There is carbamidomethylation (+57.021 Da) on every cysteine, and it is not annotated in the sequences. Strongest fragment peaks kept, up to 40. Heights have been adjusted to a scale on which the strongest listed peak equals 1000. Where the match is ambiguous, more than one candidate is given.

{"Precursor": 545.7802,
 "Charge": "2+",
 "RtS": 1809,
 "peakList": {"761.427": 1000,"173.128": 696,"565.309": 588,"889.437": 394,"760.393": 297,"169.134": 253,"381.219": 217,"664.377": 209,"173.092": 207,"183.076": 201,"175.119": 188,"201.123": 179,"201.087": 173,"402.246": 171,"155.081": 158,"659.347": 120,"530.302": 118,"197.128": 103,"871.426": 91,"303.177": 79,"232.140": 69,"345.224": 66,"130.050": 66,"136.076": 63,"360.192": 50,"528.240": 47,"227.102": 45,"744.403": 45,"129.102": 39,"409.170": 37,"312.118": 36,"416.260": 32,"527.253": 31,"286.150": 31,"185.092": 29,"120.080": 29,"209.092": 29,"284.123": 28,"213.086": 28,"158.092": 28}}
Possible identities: {"EAEPVYVQR": "99%"}
PTMs: none
Formula: C48H75N13O16
Intensity explained: 60%
Cleavages seen: 7 of 8
Protein's organism: Homo sapiens
Precursor neutral mass: 1089.546 Da
Termini: one end was not made by the enzyme
Order taken from the database: E1-A2
Annotation: imm. Y (136.08) | y1-NH3 (158.09) | int(PV-CO) (169.13) | a2 (173.09) | y1 (175.12) | b2-H2O (183.08) | int(PV) (197.13) | b2 (201.09) | int(EP-H2O) (209.09) | int(EP) (227.10) | y2-NH3 (286.15) | y2 (303.18) | b3-H2O (312.12) | int(PVY) (360.19) | y6++ (381.22) | y3 (402.25) | b4-H2O (409.17) | y4 (565.31) | y5 (664.38) | y6-NH3 (744.40) | y6 (761.43)

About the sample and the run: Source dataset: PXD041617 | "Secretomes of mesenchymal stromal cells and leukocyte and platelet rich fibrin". Sampled organism(s): Homo sapiens. Experimental condition: material: L-PRF conditioned medium; extract: conditioned medium, 3 kDa ultrafiltration. The proteins were cleaved with trypsin. Acquired on LTQ Orbitrap Elite with HCD.